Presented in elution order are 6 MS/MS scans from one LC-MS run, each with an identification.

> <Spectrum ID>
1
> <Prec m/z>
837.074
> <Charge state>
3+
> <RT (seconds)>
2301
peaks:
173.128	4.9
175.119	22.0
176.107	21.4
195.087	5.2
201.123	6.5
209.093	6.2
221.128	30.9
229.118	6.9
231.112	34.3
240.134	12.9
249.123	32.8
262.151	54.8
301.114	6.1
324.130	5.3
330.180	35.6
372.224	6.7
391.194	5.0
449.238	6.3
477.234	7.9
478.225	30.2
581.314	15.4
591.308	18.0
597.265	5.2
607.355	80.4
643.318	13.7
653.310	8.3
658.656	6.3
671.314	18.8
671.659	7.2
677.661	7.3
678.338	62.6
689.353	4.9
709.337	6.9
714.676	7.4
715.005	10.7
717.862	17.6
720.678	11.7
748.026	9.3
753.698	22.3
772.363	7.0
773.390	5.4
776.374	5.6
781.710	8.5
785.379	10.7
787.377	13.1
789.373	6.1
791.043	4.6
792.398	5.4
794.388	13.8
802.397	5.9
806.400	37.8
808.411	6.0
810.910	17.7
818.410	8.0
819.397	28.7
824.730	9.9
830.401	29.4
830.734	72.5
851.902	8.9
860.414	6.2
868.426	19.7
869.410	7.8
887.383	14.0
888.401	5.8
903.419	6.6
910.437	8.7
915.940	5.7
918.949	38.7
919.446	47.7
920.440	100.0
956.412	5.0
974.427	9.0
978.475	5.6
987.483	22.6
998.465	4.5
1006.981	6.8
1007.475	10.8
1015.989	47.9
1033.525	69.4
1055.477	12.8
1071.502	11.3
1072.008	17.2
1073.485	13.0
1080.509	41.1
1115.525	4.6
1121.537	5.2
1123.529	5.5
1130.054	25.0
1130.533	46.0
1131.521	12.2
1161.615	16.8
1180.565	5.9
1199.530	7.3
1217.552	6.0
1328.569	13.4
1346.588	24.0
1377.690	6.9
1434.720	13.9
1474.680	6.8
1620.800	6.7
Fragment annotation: y1 +R = 175.12 | y2 +S = 262.15 | y3 +E = 391.19 | y4 +S = 478.23 | y5 +L = 591.31 | y6 +S = 678.34 | y7 +Q = 806.40 | y8 +N = 920.44 | y9 +L = 1033.53 | y10 +K = 1161.62 | y10(2+) = 581.31 | y12 +SE = 1377.69 | y12(2+) = 689.35 | y13 +G = 1434.72 | y13(2+) = 717.86 | y15 +SV = 1620.80 | y15(2+) = 810.91 | y16(2+) +D = 868.43 | y17(2+) +T = 918.95 | y18(2+) +H = 987.48 | y19(2+) +G = 1015.99 | y20(2+) +E = 1080.51 | y20(3+) = 720.68 | y21(2+) +V = 1130.05 | y21(3+) = 753.70 | y22(2+) +T = 1180.57 | y22(3+) = 787.38 | b2 +FT = 249.12 | b4 +VE = 477.23 | b6 +GH = 671.31 | b7 +T = 772.36 | b8 +D = 887.38 | b9 +S = 974.43 | b10 +V = 1073.49 | b12 +GS = 1217.55 | b13 +E = 1346.59 | b14 +K = 1474.68 | b15(2+) +L = 794.39 | b21(2+) = 1123.53 | y7-NH3 = 789.37 | y8-NH3 = 903.42 | y15-NH3(2+) = 802.40 | y17-NH3(2+) = 910.44 | y18-H2O(2+) = 978.48 | y19-NH3(2+) = 1007.48 | y20-H2O(2+) = 1071.50 | y20-NH3(2+) = 1072.01 | y21-NH3(2+) = 1121.54 | b2-H2O = 231.11 | b3-H2O = 330.18 | b6-H2O = 653.31 | b9-H2O = 956.41 | b10-H2O = 1055.48 | b12-H2O = 1199.53 | b13-H2O = 1328.57 | b15-H2O(2+) = 785.38 | b19-NH3(2+) = 1006.98 | a2 = 221.13 | a4 = 449.24 | a6 = 643.32 | p-H2O(3+) = 830.40 | p-NH3(3+) = 830.73 | int. TV-CO = 173.13 | int. GH = 195.09 | int. TV = 201.12 | int. VE = 229.12 | int. EGH = 324.13 | y17(2+) M+1 = 919.45
Possible sequences:
  FTVEGHTDSVGSEKLNQSLSESR selected as M+2	0.99
Theoretical neutral mass: 2506.1936 Da | Backbone bonds with an ion: 22 of 22 | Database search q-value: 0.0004 | Residues the ladder does not order: none

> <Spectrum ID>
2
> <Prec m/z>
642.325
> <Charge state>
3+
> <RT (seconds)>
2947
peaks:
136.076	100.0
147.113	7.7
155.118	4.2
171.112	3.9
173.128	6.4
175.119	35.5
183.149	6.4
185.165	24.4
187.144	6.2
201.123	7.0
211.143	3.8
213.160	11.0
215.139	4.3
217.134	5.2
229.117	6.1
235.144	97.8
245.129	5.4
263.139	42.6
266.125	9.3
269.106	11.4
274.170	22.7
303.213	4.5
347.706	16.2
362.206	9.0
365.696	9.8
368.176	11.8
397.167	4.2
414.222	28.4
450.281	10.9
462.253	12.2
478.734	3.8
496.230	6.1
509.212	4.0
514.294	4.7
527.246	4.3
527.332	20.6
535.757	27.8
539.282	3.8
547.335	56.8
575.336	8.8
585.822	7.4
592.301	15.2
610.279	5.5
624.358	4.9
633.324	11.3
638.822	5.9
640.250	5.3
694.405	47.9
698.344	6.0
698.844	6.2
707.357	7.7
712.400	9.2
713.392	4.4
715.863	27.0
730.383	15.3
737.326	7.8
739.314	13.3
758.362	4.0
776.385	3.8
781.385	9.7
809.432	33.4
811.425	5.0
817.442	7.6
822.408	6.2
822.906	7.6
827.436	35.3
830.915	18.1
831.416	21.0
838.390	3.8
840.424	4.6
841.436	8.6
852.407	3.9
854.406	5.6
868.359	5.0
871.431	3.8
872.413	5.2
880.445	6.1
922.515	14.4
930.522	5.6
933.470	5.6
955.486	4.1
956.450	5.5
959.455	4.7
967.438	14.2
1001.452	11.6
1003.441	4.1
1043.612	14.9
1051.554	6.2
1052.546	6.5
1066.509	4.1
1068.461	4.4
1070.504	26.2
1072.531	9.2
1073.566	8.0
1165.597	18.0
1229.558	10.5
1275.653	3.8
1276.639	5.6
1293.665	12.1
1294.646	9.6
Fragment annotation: y1 +R = 175.12 | y2 +K = 303.21 | y3 +F = 450.28 | y4 +P = 547.34 | y4(2+) = 274.17 | y5 +F = 694.41 | y5(2+) = 347.71 | y6 +D = 809.43 | y7 +L = 922.52 | y8 +E = 1051.55 | y9 +N = 1165.60 | y10 +Q = 1293.67 | y11(2+) +H = 715.86 | y12(2+) +M = 781.39 | y13(2+) +V = 830.92 | y14(2+) +V = 880.45 | b2 +YV = 263.14 | b3 +V = 362.21 | b6 +MHQ = 758.36 | b7 +N = 872.41 | b8 +E = 1001.45 | b10 +LD = 1229.56 | y3-NH3(2+) = 217.13 | y10-H2O = 1275.65 | y10-NH3 = 1276.64 | y10-NH3(2+) = 638.82 | y11-NH3(2+) = 707.36 | y13-NH3(2+) = 822.41 | y14-H2O(2+) = 871.43 | b2-H2O = 245.13 | b7-H2O = 854.41 | a2 = 235.14 | int. LD-CO = 201.12 | int. LD = 229.12 | int. HQ = 266.13 | int. MH = 269.11 | int. VMH = 368.18 | int. MHQ = 397.17 | int. VMHQ = 496.23 | int. HQNE = 509.21 | Imm-Y = 136.08 | y13-NH3(2+) M+1 = 822.91 | y13(2+) M+1 = 831.42
Possible sequences:
  YVVMHQNELDFPFKR selected as M+2	0.99
Theoretical neutral mass: 1921.9509 Da | Backbone bonds with an ion: 14 of 14 | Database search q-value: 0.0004 | Residues the ladder does not order: none

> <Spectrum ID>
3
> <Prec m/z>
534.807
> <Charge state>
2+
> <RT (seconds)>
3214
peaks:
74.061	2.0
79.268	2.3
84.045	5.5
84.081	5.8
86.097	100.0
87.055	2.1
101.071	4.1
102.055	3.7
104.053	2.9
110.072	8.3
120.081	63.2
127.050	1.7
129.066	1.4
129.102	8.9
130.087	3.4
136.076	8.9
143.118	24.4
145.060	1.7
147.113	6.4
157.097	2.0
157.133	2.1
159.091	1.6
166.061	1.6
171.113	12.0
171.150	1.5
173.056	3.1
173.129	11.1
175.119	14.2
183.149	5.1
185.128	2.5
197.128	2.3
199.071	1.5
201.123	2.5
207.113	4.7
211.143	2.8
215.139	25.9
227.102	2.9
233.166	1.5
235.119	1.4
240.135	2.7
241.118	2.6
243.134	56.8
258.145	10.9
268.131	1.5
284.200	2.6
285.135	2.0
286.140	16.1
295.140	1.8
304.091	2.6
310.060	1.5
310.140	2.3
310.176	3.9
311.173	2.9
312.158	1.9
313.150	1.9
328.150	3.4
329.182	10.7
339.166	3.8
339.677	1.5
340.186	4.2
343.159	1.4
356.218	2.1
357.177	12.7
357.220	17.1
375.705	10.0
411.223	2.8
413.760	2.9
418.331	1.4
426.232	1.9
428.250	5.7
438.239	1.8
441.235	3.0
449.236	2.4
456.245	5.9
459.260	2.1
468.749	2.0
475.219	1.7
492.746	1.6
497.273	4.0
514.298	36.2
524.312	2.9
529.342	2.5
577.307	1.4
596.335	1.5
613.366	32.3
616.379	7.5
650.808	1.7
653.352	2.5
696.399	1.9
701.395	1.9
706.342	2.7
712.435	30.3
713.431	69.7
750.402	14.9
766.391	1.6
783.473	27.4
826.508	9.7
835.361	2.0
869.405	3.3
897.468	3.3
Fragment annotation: y1 +R = 175.12 | y4 +PIE = 514.30 | y5 +V = 613.37 | y6 +V = 712.44 | y7 +A = 783.47 | b2 +N(deam)G = 173.06 | b3 +L = 286.14 | b4 +A = 357.18 | b5 +V = 456.25 | y4-NH3 = 497.27 | y5-NH3 = 596.34 | b3-H2O = 268.13 | b4-H2O = 339.17 | b5-H2O = 438.24 | a2 = 145.06 | a3 = 258.15 | a4 = 329.18 | a5 = 428.25 | int. PIE = 340.19 | Imm-E-H2O = 84.05 | Imm-L/I = 86.10 | Imm-E = 102.06
Possible sequences:
  N(deam)GLAVVPIER	0.99
Theoretical neutral mass: 1067.5975 Da | Backbone bonds with an ion: 6 of 9 | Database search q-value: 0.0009 | Residues the ladder does not order: N1-G2, P7-E9

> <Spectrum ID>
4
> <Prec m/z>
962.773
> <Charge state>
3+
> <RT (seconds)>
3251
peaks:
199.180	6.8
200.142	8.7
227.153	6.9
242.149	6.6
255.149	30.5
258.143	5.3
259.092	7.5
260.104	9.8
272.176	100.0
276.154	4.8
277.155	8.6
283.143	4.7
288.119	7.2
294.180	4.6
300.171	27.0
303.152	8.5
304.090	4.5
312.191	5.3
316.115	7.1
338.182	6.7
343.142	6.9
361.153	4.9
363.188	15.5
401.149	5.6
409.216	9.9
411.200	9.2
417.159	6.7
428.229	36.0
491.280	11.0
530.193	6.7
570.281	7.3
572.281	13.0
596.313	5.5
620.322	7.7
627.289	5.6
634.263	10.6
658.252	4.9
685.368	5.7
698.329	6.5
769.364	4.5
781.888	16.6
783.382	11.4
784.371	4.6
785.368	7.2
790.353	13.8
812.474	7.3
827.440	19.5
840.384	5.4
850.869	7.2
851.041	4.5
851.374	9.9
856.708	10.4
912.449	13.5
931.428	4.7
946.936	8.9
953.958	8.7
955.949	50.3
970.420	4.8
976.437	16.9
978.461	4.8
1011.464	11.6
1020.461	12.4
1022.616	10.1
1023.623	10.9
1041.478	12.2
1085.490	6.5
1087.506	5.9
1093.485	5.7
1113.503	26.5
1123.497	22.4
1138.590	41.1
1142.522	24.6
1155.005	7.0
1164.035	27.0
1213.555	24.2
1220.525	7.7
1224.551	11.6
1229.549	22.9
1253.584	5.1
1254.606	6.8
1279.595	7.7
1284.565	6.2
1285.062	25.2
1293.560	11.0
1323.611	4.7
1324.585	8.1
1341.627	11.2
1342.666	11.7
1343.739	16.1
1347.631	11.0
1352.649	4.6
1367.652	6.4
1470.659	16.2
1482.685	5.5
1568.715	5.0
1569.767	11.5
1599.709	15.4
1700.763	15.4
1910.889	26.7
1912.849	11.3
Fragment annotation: y2 +EK = 276.15 | y3 +S = 363.19 | y4 +K = 491.28 | y5 +E = 620.32 | y6 +Y = 783.38 | y8 +EE = 1041.48 | y9 +T = 1142.52 | y10 +A = 1213.56 | y11 +Q = 1341.63 | y12 +E = 1470.66 | y13 +E = 1599.71 | y14 +T = 1700.76 | y14(2+) = 850.87 | y16 +PL = 1910.89 | y16(2+) = 955.95 | y17(2+) +E = 1020.46 | y19(2+) +GE = 1113.50 | y20(2+) +T = 1164.04 | y21(2+) +M = 1229.55 | y22(2+) +Q = 1293.56 | b2 +WI = 300.17 | b3 +Q = 428.23 | y2-H2O = 258.14 | y11-H2O = 1323.61 | y11-NH3 = 1324.59 | y16-H2O(2+) = 946.94 | y17-H2O(2+) = 1011.46 | y20-H2O(2+) = 1155.01 | y21-H2O(2+) = 1220.53 | y22-H2O(2+) = 1284.57 | y22-NH3(2+) = 1285.06 | b3-NH3 = 411.20 | a2 = 272.18 | int. IQ = 242.15 | int. EE = 259.09 | int. QM = 260.10 | int. TGE = 288.12 | int. PLT-H2O = 294.18 | int. PLT = 312.19 | int. GEE = 316.12 | int. QMT-H2O = 343.14 | int. QMT = 361.15 | int. TGEE = 417.16 | int. PLTEE = 570.28 | y14(2+) M+1 = 851.37
Possible sequences:
  WIQMTGEEPLTEEQATEEYEKSEK selected as M+1	0.99
Theoretical neutral mass: 2884.2960 Da | Backbone bonds with an ion: 18 of 23 | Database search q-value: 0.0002 | Residues the ladder does not order: W1-I2, G6-E7, P9-L10, E23-K24

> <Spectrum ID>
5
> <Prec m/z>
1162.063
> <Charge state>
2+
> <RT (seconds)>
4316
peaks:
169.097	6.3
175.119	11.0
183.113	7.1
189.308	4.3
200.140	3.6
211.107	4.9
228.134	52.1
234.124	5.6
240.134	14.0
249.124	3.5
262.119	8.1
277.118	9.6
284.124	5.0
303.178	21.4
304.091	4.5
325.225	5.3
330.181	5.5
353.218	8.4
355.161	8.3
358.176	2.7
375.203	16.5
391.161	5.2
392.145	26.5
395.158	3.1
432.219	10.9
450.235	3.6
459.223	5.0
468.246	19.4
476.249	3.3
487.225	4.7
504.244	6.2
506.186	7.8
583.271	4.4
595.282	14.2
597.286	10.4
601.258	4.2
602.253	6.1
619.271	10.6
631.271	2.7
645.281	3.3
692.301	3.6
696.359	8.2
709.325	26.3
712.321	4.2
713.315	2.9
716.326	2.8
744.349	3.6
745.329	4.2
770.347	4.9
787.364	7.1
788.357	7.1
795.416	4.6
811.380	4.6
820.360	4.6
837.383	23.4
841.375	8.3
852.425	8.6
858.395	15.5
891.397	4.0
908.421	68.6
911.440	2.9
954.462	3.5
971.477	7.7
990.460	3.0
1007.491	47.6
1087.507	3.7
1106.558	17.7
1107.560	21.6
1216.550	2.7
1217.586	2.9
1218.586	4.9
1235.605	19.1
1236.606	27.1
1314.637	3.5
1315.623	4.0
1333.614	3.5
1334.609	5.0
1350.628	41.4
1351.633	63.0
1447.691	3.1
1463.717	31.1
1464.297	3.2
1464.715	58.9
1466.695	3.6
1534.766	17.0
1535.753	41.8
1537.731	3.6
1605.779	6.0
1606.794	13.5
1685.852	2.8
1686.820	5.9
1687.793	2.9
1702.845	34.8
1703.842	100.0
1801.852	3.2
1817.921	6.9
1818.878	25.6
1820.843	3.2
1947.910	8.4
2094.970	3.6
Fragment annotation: y1 +R = 175.12 | y2 +Q = 303.18 | y3 +E = 432.22 | y4 +Y = 595.28 | y5 +N = 709.33 | y6 +Q = 837.38 | y7 +A = 908.42 | y8 +V = 1007.49 | y9 +V = 1106.56 | y10 +E = 1235.61 | y11 +D = 1350.63 | y12 +L = 1463.72 | y13 +A = 1534.77 | y14 +A = 1605.78 | y15 +P = 1702.85 | b2 +LN = 228.13 | b3 +F = 375.20 | b4 +E = 504.24 | b5 +D = 619.27 | b6 +P = 716.33 | b7 +A = 787.36 | b8 +A = 858.40 | b9 +L = 971.48 | b12 +DEV = 1314.64 | y5-NH3 = 692.30 | y6-NH3 = 820.36 | y7-NH3 = 891.40 | y8-NH3 = 990.46 | y10-H2O = 1217.59 | y10-NH3 = 1218.59 | y11-NH3 = 1333.61 | b2-NH3 = 211.11 | b3-NH3 = 358.18 | b4-NH3 = 487.23 | b5-H2O = 601.26 | b5-NH3 = 602.25 | b8-NH3 = 841.38 | b9-NH3 = 954.46 | a2 = 200.14 | a4 = 476.25 | int. PA = 169.10 | int. NF-CO = 234.12 | int. PAA = 240.13 | int. FE-CO = 249.12 | int. NF = 262.12 | int. FE = 277.12 | int. DPA = 284.12 | int. PAAL = 353.22 | int. DPAA = 355.16 | int. NFE = 391.16 | int. FED = 392.15 | int. PAALD = 468.25 | int. NFED = 506.19 | int. PAALDE = 597.29 | y9 M+1 = 1107.56 | y10 M+1 = 1236.61 | y11-NH3 M+1 = 1334.61 | y11 M+1 = 1351.63 | y12 M+1 = 1464.72 | y14 M+1 = 1606.79 | y15 M+1 = 1703.84
Possible sequences:
  LNFEDPAALDEVVAQNYEQR selected as M+2	0.99
Theoretical neutral mass: 2320.0972 Da | Backbone bonds with an ion: 18 of 19 | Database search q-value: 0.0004 | Residues the ladder does not order: L1-N2

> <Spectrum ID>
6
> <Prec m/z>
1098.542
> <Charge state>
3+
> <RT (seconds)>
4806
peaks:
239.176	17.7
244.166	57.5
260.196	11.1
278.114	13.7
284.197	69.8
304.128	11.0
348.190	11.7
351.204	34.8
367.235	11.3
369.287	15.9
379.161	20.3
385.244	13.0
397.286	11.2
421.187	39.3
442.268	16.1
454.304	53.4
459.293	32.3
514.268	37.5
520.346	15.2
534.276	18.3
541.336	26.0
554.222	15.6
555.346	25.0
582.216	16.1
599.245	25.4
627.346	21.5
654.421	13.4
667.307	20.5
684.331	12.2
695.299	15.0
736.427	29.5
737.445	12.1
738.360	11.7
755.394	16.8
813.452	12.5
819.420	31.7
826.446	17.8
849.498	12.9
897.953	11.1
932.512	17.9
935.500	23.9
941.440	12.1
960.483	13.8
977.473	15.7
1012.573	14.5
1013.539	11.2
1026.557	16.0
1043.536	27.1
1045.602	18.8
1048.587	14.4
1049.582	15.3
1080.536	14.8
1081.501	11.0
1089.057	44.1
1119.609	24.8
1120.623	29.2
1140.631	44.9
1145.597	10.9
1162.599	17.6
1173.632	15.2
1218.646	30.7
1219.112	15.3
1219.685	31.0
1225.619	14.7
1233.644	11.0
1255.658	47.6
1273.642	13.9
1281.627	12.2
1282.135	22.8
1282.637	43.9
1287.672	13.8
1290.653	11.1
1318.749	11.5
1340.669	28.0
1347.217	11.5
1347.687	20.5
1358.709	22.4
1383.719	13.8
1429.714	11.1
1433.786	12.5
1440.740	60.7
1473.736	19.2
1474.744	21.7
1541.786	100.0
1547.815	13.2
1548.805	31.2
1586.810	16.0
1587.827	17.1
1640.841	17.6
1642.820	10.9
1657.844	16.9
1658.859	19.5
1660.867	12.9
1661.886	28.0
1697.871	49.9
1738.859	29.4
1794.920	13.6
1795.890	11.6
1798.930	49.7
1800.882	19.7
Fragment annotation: y3 +FGK = 351.20 | y4 +Y = 514.27 | y5 +L = 627.35 | y6 +Q = 755.39 | y7 +A = 826.45 | y9 +SL = 1026.56 | y10 +F = 1173.63 | y11 +N = 1287.67 | y12 +A = 1358.71 | y13 +D = 1473.74 | y14 +L = 1586.81 | y15 +A = 1657.84 | y16 +H = 1794.92 | y16(2+) = 897.95 | y20(2+) = 1089.06 | y21(2+) +F = 1162.60 | y23(2+) +QQ = 1290.65 | b5 = 599.25 | y15-NH3 = 1640.84 | y20-NH3(2+) = 1080.54 | y23-H2O(2+) = 1281.63 | y23-NH3(2+) = 1282.14 | b3-H2O = 304.13 | b5-NH3 = 582.22 | b6-NH3 = 695.30 | b16-H2O = 1800.88 | int. FSL = 348.19 | int. YTN = 379.16 | y23-NH3(2+) M+1 = 1282.64 | y13 M+1 = 1474.74 | y15 M+1 = 1658.86
Possible sequences:
  GYTNYIQQFPN(deam)GLHALDANFSLAQLYFGK selected as M+2	0.90
Theoretical neutral mass: 3290.6037 Da | Backbone bonds with an ion: 17 of 28 | Residues the ladder does not order: G1-Y5, P10-L13, S21-L22, F27-K29

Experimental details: Taxon: Maribacter sp. MAR_2009_72. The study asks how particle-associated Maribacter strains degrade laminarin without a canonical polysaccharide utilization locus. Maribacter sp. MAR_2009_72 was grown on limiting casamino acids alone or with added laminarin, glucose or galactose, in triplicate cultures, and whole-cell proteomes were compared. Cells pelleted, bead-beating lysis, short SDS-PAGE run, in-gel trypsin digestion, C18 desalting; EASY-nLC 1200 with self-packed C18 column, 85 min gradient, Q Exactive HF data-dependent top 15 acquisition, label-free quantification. Experimental condition: strain: MAR_2009_72 (DSM 29384); material: cells; medium: HaHa_100V with 0.3 g/L casamino acids; treatment: galactose; dose: 2 g/L; time: harvest at OD600 0.25. enzyme=trypsin. Fragment spectra were generated by HCD and measured on Q Exactive HF.